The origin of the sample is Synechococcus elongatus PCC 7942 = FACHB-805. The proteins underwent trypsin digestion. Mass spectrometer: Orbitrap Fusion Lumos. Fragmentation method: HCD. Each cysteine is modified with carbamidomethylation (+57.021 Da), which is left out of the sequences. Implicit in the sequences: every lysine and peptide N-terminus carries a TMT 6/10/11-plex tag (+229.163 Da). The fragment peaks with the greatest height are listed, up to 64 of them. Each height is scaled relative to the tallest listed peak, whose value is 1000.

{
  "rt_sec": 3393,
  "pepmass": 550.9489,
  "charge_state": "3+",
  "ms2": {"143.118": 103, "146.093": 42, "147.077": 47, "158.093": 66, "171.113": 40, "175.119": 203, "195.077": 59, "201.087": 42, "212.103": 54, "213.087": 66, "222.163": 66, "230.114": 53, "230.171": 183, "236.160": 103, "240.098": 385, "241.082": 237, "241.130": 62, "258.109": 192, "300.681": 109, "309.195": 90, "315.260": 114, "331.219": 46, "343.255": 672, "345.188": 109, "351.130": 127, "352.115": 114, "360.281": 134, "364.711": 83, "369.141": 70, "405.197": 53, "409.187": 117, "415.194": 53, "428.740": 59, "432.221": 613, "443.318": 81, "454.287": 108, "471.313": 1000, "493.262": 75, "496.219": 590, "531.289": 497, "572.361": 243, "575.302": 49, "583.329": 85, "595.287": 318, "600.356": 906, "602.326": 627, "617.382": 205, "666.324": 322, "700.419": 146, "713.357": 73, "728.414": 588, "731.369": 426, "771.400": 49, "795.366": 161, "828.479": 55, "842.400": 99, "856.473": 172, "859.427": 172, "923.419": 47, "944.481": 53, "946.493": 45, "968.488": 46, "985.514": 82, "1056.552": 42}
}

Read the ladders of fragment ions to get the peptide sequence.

The uncharged mass of the precursor at m/z 550.9489 (3+) is 1649.825 Da.

Start at 19.018 (water plus a proton) and follow the y series from the C-terminus:
y1 175.119: +156.101 = R
y3 409.187: +234.068 = possibly M(+15.99) + S
y4 496.219: +87.032 = S
y5 595.287: +99.068 = V
y6 666.324: +71.037 = A
y7 795.366: +129.042 = E
y8 923.419: +128.053 = Q
The last y ion falls 727.41 short of MH+, which corresponds to a gap, left open

The b series goes from the N-terminus, and its starting value is a proton (1.007):
b1 343.255: +342.248 = L/I with the terminal +229.16
b2 471.313: +128.058 = Q
b3 600.356: +129.043 = E
b4 728.414: +128.058 = Q
b5 856.473: +128.059 = Q
b6 985.514: +129.041 = E
b7 1056.552: +71.038 = A

Combined: LQEQQEAVS[gap 234.068]R. These steps give only the mass of each gap. Each L may be isoleucine.

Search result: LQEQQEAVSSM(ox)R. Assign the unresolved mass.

234.068 = SM(ox) (calculated 234.067)
Calculated mass 1649.825 Da; observed 1649.825 Da.

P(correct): 0.99
Peak labels: y(1) at 175.119 | y(3) at 409.187 | y(4) at 496.219 | y(5) at 595.287 | y(6) at 666.324 | y(7) at 795.366 | y(8) at 923.419 | b(1) at 343.255 | b(2) at 471.313 | b(3) at 600.356 | b(4) at 728.414 | b(5) at 856.473 | b(6) at 985.514 | b(7) at 1056.552 | y(1)-NH3 at 158.093 | y(3)-CH4SO at 345.188 | y(4)-CH4SO at 432.221 | y(4)-NH3++ at 240.098 | y(5)-CH4SO at 531.289 | y(6)-CH4SO at 602.326 | y(7)-CH4SO at 731.369 | y(8)-CH4SO at 859.427 | b(2)-NH3 at 454.287 | b(3)-NH3 at 583.329 | b(6)-NH3 at 968.488 | a(1) at 315.260 | a(2) at 443.318 | a(3) at 572.361 | a(4) at 700.419 | a(5) at 828.479 | AV-CO internal at 143.118 | AV internal at 171.113 | EA internal at 201.087 | QE-CO internal at 230.114 | QE internal at 258.109 | intact tag at 230.171